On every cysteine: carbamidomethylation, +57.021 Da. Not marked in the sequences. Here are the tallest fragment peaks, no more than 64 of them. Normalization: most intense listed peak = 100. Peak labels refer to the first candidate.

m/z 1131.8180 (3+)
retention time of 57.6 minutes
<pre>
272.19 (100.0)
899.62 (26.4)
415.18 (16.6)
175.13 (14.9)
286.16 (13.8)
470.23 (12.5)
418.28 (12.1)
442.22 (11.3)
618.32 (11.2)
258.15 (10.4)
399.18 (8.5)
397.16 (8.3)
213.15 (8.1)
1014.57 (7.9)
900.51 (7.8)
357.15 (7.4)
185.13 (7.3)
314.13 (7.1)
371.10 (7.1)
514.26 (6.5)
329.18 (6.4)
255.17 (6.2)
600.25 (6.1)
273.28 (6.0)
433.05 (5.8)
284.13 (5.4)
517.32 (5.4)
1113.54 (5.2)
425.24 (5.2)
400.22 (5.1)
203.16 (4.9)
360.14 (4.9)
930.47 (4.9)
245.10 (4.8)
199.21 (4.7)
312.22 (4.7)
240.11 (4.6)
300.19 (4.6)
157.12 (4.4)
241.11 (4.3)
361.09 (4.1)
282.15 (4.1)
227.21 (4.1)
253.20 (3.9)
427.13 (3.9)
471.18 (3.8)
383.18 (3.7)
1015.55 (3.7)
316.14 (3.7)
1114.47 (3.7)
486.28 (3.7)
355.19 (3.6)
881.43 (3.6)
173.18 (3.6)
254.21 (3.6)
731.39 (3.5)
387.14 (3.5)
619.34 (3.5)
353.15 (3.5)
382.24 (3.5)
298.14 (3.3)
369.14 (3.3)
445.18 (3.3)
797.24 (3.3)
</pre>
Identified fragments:
157.12: y1-H2O
173.18: b2
175.13: y1
255.17: y2-NH3
258.15: a3
272.19: y2
286.16: b3
382.24: b4-NH3
387.14: y3
399.18: b4
442.22: a5
470.23: b5
471.18: b5 iso1
486.28: y4
600.25: y5
930.47: y8
1014.57: b11
1015.55: b11 iso1
Plausible peptides:
1) N[+0.9840]GILAIEGTGSDVDDDMSGDEKQDNESNVDPR [0.85]
2) anything else [0.15]
Chemical formula: C134H213N39O62S
Explained intensity: 45%
Bonds covered: 11 of 31
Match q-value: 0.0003
Measured neutral mass: 3392.432 Da

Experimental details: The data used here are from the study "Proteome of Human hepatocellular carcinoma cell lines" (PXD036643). Origin (species): Homo sapiens. enzyme=trypsin. Peptides were fragmented with HCD and the spectra were recorded on Q Exactive HF. Fragment tolerance: 0.5 m/z.